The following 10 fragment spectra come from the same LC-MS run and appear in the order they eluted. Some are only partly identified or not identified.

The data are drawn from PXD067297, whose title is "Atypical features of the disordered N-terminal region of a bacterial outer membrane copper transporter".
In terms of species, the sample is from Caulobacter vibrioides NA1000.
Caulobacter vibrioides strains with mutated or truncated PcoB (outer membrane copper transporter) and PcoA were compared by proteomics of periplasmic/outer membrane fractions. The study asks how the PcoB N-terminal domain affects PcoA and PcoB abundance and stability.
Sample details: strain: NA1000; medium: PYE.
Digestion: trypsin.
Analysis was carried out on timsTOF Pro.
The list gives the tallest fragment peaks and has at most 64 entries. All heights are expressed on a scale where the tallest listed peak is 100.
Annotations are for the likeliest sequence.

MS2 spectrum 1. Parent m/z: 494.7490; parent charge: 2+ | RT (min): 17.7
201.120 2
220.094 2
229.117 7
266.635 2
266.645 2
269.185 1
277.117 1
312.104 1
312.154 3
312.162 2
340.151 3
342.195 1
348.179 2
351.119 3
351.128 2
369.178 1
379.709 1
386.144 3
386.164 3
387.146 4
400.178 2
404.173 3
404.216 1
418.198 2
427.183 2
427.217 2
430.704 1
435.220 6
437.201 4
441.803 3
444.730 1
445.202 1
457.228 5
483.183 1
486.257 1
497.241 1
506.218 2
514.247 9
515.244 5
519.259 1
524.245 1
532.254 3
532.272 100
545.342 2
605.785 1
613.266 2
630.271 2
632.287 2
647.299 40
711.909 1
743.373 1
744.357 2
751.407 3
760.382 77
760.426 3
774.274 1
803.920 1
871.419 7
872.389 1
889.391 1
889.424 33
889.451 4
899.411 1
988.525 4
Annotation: 201.120 = a2, 229.117 = b2, 386.164 = internal PSSN, 435.220 = y4, 457.228 = b4, 515.244 = y5-NH3, 532.272 = y5, 630.271 = y6-NH3, 647.299 = y6, 760.382 = y7, 871.419 = y8-H2O, 872.389 = y8-NH3, 889.424 = y8
Match: VEIDPSSNK
How sure: confident, 99%

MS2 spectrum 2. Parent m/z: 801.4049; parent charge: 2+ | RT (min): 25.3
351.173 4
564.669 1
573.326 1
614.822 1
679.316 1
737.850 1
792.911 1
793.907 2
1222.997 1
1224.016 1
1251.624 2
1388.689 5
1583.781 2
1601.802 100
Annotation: 351.173 = b3, 1251.624 = y12, 1388.689 = y13, 1601.802 = precursor
Match: VNHPSQVLAVGDTVK + a potassium ion in place of a proton (+37.956 Da) (site open)
How sure: tentative, 40%

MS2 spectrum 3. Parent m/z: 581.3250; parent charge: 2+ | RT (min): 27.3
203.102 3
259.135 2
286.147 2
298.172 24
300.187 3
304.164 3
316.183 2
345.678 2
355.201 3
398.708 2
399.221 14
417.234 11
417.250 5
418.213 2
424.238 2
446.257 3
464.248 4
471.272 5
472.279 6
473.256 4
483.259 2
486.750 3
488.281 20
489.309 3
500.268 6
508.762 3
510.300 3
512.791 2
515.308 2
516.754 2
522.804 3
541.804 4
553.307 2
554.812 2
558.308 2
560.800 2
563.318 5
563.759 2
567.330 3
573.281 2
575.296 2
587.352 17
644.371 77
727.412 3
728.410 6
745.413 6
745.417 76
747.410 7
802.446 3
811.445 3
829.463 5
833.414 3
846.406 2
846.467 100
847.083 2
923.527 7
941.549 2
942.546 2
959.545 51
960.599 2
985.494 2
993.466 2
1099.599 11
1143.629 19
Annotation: 203.102 = b2, 286.147 = y2-H2O, 298.172 = b3-H2O, 304.164 = y2, 316.183 = b3, 399.221 = b4-H2O, 417.234 = b4, 417.250 = y3, 471.272 = y9-H2O²⁺, 488.281 = y4, 500.268 = b5-H2O, 575.296 = b6, 587.352 = y5, 644.371 = y6, 727.412 = b8-H2O, 745.413 = b8, 745.417 = y7, 846.467 = y8, 941.549 = y9-H2O, 942.546 = y9-H2O iso1, 959.545 = y9
Match: TTLTTGVALER
How sure: confident, 99%

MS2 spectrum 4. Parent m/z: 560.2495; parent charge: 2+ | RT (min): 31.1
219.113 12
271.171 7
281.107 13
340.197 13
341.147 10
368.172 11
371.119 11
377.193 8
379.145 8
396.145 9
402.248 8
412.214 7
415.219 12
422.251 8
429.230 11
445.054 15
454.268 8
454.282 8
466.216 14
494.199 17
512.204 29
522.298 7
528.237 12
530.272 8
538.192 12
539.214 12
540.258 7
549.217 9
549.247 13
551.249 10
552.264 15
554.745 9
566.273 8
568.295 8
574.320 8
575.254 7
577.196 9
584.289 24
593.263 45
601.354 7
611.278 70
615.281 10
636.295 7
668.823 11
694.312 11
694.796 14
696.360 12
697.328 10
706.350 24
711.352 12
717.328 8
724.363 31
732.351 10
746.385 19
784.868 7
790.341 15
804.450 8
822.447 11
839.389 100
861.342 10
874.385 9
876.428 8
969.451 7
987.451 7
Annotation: 494.199 = b5-H2O, 512.204 = b5, 551.249 = precursor-H2O²⁺, 593.263 = b6-H2O, 611.278 = b6, 706.350 = b7-H2O, 724.363 = b7, 839.389 = b8
Match: GHTDTVIDFD
How sure: leaning, 70%

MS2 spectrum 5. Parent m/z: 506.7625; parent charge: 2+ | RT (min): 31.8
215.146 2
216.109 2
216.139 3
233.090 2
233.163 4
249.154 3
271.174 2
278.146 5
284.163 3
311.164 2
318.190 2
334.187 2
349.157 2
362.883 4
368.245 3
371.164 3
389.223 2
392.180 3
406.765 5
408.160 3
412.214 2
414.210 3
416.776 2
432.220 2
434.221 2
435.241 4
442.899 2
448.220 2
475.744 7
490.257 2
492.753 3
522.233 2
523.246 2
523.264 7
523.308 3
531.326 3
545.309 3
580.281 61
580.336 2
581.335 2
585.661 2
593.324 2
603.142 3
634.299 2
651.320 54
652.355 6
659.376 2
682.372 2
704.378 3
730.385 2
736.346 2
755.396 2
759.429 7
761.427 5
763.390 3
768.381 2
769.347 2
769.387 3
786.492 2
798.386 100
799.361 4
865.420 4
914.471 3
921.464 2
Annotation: 490.257 = b5, 523.264 = y5, 580.281 = y6, 634.299 = y7-NH3, 651.320 = y7, 763.390 = b8-H2O, 798.386 = y8
Match: TLFAGGSFGR
How sure: leaning, 65%

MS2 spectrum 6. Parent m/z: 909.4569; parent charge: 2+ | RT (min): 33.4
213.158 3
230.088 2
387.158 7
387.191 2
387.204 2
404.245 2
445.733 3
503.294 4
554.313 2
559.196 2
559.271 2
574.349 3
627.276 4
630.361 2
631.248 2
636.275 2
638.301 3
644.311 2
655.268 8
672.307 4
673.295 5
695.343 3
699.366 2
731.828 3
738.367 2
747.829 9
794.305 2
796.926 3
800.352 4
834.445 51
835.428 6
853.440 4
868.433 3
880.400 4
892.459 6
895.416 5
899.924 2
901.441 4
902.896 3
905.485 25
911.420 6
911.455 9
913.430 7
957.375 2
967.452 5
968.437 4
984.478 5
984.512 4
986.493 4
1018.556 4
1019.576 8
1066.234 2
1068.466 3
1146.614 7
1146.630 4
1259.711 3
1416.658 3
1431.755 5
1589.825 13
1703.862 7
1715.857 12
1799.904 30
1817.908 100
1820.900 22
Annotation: 387.158 = b4, 503.294 = y4, 630.361 = y11²⁺, 655.268 = b7-NH3, 672.307 = b7, 800.352 = b8, 834.445 = y7, 895.416 = b9-H2O, 905.485 = y8, 913.430 = b9, 967.452 = b10-NH3, 984.478 = b10, 1018.556 = y9, 1146.630 = y10, 1259.711 = y11, 1416.658 = b14, 1431.755 = y13, 1589.825 = y15, 1703.862 = y16, 1817.908 = precursor
Match: NNGTN[+0.9840]GLQLAPYATVQR
How sure: confident, 98%

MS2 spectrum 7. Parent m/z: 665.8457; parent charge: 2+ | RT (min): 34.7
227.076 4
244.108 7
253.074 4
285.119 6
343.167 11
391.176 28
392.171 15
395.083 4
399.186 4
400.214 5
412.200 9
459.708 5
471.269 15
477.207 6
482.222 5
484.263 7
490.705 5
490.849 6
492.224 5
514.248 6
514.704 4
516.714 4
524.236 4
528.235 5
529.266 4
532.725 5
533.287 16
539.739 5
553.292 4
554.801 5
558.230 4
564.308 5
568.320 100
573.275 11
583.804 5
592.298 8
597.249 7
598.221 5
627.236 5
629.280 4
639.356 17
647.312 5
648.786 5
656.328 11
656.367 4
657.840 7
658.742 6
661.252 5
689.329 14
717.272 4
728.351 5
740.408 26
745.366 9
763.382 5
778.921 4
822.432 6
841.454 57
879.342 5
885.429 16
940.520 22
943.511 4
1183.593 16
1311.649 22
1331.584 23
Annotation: 244.108 = b2, 391.176 = b3, 471.269 = y4, 568.320 = y5, 573.275 = b5-H2O, 639.356 = y6, 740.408 = y7, 745.366 = b7-H2O, 763.382 = b7, 841.454 = y8, 940.520 = y9
Match: WGFVTTAPPAQR
How sure: confident, 99%

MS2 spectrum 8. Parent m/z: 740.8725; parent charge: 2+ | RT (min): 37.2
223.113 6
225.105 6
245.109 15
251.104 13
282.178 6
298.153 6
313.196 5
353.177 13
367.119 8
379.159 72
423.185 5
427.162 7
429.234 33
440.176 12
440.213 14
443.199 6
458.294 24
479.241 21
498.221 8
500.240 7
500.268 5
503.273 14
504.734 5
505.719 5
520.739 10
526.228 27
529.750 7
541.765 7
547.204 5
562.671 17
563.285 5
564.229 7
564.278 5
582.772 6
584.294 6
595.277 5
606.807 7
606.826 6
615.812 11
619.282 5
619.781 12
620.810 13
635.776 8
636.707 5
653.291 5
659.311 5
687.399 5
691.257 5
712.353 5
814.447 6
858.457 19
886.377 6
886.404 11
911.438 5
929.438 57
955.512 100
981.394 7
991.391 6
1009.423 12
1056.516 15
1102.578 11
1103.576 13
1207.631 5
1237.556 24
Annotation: 251.104 = b2, 379.159 = b3, 458.294 = y4, 498.221 = internal PGDDI, 526.228 = b4, 606.807 = y11-H2O²⁺, 615.812 = y11²⁺, 858.457 = y8, 955.512 = y9, 1102.578 = y10, 1103.576 = y10 iso1
Match: SYQFPGDDIPITK
How sure: leaning, 70%

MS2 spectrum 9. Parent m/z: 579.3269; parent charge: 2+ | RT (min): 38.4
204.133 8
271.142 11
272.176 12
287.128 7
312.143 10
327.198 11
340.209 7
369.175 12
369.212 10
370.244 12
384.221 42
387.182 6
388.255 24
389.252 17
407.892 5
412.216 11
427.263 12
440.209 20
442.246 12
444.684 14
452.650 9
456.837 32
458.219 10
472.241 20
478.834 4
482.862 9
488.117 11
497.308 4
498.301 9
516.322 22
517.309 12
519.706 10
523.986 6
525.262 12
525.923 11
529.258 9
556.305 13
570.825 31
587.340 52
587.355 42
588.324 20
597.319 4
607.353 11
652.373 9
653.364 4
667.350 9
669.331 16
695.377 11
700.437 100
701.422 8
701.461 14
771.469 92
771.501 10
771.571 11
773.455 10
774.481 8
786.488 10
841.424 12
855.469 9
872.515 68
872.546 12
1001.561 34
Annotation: 204.133 = y2, 369.175 = b4-H2O, 370.244 = y4-H2O, 384.221 = internal ALAQ, 387.182 = b4, 388.255 = y4, 440.209 = b5-H2O, 458.219 = b5, 516.322 = y5, 570.825 = precursor-NH3²⁺, 587.355 = y6, 700.437 = y7, 771.469 = y8, 872.515 = y9, 1001.561 = y10
Match: GVQ[+0.9840]TALAQALGK
How sure: confident, 99%

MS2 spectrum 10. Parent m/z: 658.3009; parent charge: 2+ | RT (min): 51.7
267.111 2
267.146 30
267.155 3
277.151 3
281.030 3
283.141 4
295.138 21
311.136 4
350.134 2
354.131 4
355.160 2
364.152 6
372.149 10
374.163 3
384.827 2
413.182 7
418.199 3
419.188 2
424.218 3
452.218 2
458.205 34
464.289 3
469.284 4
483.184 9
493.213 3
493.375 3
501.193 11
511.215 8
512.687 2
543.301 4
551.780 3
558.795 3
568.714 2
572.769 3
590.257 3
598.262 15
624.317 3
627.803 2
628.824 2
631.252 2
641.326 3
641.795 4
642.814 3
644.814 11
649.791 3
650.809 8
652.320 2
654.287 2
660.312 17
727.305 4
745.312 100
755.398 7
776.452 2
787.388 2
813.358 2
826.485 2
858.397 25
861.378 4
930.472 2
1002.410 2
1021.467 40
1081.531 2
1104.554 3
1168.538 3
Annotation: 267.146 = a2, 277.151 = internal YL, 283.141 = internal FY-CO, 311.136 = internal FY, 364.152 = y6-H2O²⁺, 372.149 = y3, 424.218 = internal FYL, 458.205 = b3, 483.184 = y4-H2O, 501.193 = y4, 598.262 = internal PFEHS, 649.791 = precursor-NH3²⁺, 727.305 = y6-H2O, 745.312 = y6, 858.397 = y7, 1021.467 = y8, 1168.538 = b9
Match: FFYLPFEHSE
How sure: confident, 99%